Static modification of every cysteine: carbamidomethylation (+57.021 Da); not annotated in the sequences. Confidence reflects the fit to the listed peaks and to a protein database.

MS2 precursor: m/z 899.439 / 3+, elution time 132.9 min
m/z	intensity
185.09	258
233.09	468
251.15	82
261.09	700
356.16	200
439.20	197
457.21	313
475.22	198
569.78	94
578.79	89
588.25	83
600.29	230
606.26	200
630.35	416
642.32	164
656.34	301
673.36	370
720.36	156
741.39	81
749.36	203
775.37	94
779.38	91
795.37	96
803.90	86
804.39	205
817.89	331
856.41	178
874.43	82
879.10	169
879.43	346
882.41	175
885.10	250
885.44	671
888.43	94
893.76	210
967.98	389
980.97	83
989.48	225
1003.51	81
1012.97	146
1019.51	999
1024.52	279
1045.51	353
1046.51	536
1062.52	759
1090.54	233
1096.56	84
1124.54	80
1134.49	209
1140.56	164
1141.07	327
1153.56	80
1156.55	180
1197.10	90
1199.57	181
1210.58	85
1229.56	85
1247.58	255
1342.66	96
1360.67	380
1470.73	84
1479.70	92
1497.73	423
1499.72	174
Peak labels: 673.36 is y6, 1062.52 is y9, 1199.57 is y10, 600.29 is y10^2, 989.48 is y16^2, 261.09 is b2, 475.22 is b4, 606.26 is b5, 856.41 is b7, 1134.49 is b9, 1247.58 is b10, 1360.67 is b11, 1497.73 is b12, 749.36 is b12^2, 817.89 is b13^2, 656.34 is y6-17, 980.97 is y16-17^2, 1153.56 is y19-17^2, 457.21 is b4-18, 588.25 is b5-18, 1229.56 is b10-18, 1342.66 is b11-18, 1479.70 is b12-18, 233.09 is a2, 893.76 is precursor-17^3, 185.09 is int PS, 251.15 is int LH, 356.16 is int PSGN
Best match: EMITMLHYDLLHHPYEPSGNK[Carbamyl]K (very strong, 98%)
Formula: C120H182N32O35S2 | Monoisotopic mass: 2695.2887 Da | Cleavages seen: 11 of 21 | Protein's organism: Homo sapiens | Order not shown by the fragments: E1-M2, I3-T4, Y8-D9, P14-E16, P17-K22

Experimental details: The biological source of the sample is Homo sapiens. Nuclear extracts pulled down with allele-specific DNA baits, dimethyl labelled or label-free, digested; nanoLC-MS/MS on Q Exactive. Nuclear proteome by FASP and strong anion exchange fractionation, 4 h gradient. The sample: strain: LoVo. For digestion, trypsin was used. Fragmentation by HCD.